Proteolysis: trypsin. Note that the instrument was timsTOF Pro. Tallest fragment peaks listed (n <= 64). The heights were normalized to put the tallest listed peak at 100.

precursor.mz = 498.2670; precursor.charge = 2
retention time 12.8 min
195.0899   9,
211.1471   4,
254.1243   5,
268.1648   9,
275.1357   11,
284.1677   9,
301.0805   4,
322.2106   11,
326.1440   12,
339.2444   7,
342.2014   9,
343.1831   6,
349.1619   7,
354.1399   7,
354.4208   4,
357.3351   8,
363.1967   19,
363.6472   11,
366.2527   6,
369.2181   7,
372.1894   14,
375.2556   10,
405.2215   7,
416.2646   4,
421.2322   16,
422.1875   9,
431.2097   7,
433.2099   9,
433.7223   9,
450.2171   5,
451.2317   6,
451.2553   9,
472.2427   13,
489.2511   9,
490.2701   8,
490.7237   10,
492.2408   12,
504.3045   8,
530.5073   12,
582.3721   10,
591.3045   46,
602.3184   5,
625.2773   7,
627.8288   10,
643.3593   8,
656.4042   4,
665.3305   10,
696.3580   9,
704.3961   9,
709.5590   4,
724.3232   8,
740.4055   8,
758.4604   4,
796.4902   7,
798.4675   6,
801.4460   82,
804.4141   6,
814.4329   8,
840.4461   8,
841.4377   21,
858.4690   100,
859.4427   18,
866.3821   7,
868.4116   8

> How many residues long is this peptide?
Length: 9 residues.

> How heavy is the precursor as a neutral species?
That works out to 994.519 Da: (m/z − 1.00728) × 2.

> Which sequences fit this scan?
1) HGPIVESTR (prob. 0.98)

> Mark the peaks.
363.1967 y3; 492.2408 y4; 591.3045 y5; 704.3961 y6; 801.4460 y7; 858.4690 y8; 195.0899 b2; 405.2215 b4; 840.4461 y8-H2O; 841.4377 y8-NH3; 421.2322 y8-NH3^2; 268.1648 internal GPI; 342.2014 internal IVE

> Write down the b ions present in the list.
b2 and b4.

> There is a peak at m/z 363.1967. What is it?
m/z 363.1967 is identified as y3, representing the last 3 residues (STR), charge 1+.